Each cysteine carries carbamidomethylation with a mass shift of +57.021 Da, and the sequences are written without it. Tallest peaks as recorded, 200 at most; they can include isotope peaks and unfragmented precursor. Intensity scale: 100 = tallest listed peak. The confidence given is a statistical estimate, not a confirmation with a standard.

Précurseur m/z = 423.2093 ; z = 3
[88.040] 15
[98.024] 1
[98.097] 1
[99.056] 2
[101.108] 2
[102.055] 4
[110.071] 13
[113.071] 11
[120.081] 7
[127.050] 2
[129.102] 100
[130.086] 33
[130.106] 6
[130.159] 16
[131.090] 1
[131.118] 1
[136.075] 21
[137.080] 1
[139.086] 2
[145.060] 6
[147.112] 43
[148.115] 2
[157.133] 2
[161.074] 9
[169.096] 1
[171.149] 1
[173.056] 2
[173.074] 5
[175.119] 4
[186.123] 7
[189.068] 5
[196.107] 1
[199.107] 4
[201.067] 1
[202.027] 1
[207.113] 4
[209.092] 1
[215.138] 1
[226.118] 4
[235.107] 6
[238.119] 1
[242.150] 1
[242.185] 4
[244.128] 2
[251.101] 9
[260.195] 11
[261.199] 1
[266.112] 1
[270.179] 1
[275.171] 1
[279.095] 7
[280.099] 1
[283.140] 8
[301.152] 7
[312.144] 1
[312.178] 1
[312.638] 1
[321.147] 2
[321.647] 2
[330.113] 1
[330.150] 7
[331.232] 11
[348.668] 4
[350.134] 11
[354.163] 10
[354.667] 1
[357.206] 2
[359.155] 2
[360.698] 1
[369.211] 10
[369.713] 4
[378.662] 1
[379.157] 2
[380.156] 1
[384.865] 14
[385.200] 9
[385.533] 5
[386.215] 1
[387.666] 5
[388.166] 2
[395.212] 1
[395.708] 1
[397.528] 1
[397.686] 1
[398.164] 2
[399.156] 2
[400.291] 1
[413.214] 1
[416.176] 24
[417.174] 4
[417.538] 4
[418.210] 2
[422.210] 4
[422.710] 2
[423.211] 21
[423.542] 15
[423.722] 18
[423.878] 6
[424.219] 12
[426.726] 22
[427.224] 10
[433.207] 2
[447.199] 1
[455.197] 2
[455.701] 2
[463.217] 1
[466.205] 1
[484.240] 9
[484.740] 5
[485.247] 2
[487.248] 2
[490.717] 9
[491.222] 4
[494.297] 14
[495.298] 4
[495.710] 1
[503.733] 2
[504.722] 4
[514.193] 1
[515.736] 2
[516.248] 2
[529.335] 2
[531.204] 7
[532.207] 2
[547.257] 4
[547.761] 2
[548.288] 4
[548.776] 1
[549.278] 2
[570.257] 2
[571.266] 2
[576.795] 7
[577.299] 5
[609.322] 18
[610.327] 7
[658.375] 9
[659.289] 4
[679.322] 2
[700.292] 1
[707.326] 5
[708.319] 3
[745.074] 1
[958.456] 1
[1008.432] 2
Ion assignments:
| m/z | ion |
|---|---|
| 147.112 | y1 |
| 260.195 | y2 |
| 331.232 | y3 |
| 494.297 | y4 |
| 609.322 | y5 |
| 369.211 | y6^2+ |
| 426.726 | y7^2+ |
| 484.240 | y8^2+ |
| 548.288 | y9^2+ |
| 576.795 | y10^2+ |
| 384.865 | y10^3+ |
| 173.056 | b2 |
| 301.152 | b3 |
| 416.176 | b4 |
| 531.204 | b5 |
| 659.289 | b6 |
| 330.150 | b6^2+ |
| 387.666 | b7^2+ |
| 1008.432 | b9 |
| 504.722 | b9^2+ |
| 129.102 | y1-H2O |
| 130.086 | y1-NH3 |
| 242.185 | y2-H2O |
| 360.698 | y6-NH3^2+ |
| 418.210 | y7-NH3^2+ |
| 283.140 | b3-H2O |
| 398.164 | b4-H2O |
| 399.156 | b4-NH3 |
| 321.147 | b6-H2O^2+ |
| 378.662 | b7-H2O^2+ |
| 379.157 | b7-NH3^2+ |
| 495.710 | b9-H2O^2+ |
| 88.040 | a1 |
| 145.060 | a2 |
| 417.538 | prec-NH3^3+ |
| 423.211 | prec^3+ |
| 186.123 | internal GK |
| 207.113 | internal YA-CO |
| 235.107 | internal YA |
| 244.128 | internal KD |
| 251.101 | internal DY-CO |
| 279.095 | internal DY |
| 350.134 | internal DYA |
| 359.155 | internal KDD |
| 463.217 | internal DYAL |
| 487.248 | internal KDDK |
| 101.108 | immonium K |
| 136.075 | immonium Y |
| 130.106 | y1-H2O isotope |
| 131.090 | y1-NH3 isotope |
| 137.080 | immonium Y isotope |
| 148.115 | y1 isotope |
| 261.199 | y2 isotope |
| 280.099 | internal DY isotope |
| 369.713 | y6^2+ isotope |
| 385.200 | y10^3+ isotope |
| 385.533 | y10^3+ 2nd isotope |
| 388.166 | b7^2+ isotope |
| 423.542 | prec^3+ isotope |
| 423.878 | prec^3+ 2nd isotope |
| 427.224 | y7^2+ isotope |
| 484.740 | y8^2+ isotope |
| 495.298 | y4 isotope |
| 532.207 | b5 isotope |
| 577.299 | y10^2+ isotope |
| 610.327 | y5 isotope |
Rank 1: DGKDDKDYALK
P(correct): 0.99
Mods: none
Calculated monoisotopic mass: 1266.6092 Da
Explained intensity: 71%
Species: Homo sapiens

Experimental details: Organism(s): Homo sapiens. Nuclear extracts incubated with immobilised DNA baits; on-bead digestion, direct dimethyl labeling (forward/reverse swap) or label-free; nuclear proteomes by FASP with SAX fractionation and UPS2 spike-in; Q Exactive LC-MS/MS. Sample conditions: strain: K562; treatment: none (nuclear proteome); extract: nuclear extract, FASP digest; method: label-free, SAX fractionation; fraction: SAX pH 8. The proteins underwent trypsin digestion. The experiment used HCD for fragmentation.